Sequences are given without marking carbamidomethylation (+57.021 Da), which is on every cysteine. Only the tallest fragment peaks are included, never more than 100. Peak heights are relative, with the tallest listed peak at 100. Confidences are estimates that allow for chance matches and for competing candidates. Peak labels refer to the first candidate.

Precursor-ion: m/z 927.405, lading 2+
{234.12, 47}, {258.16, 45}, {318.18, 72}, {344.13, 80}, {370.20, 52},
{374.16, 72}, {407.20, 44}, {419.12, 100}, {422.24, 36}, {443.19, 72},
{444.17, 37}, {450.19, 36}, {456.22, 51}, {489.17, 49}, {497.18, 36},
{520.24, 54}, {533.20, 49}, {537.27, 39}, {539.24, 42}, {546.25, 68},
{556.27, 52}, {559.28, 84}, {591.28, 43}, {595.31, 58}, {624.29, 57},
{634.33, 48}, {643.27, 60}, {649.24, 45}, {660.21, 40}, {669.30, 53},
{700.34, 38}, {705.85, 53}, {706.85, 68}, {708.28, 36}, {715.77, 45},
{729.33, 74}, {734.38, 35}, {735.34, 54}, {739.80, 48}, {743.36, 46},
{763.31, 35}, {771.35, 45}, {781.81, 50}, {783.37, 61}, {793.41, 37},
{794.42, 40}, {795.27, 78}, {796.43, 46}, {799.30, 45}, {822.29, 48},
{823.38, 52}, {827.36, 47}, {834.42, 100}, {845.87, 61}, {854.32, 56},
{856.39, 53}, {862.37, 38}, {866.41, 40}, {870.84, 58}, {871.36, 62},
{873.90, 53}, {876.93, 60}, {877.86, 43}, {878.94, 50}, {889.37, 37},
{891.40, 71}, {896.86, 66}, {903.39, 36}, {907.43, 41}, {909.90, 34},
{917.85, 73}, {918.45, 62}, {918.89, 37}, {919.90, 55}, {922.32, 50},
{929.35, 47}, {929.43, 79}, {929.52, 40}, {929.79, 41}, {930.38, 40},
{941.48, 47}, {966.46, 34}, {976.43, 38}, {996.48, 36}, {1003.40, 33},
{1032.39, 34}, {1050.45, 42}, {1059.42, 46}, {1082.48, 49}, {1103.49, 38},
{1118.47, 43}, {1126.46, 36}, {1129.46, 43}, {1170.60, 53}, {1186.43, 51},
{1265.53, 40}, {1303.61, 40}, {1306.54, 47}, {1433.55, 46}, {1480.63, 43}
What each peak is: 422.24 -> y3 | 520.24 -> y4-NH3 | 537.27 -> y4 | 591.28 -> b5 | 624.29 -> y5 | 708.28 -> b12-NH3++ | 827.36 -> y13++ | 862.37 -> y14-NH3++ | 918.89 -> precursor-NH3++ | 966.46 -> y8 | 1003.40 -> b8 | 1126.46 -> y9
Top candidate: ISENFHCDLNSDQFK
How sure: fairly high, 90%
Mods: only the fixed ones
Chemical formula: C79H116N22O28S
Calculated monoisotopic mass: 1852.8050 Da
Bond coverage: 8 of 14
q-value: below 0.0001
Organism: Homo sapiens
Neutral mass: 1852.795 Da
Residues the ladder does not order: I1-S2, E3-F5, L9-N10, Q13-K15

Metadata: The sample comes from Homo sapiens. Recorded for this sample: material: esophagogastric junction tissue. The protease here was trypsin. Which instrument? autoflex.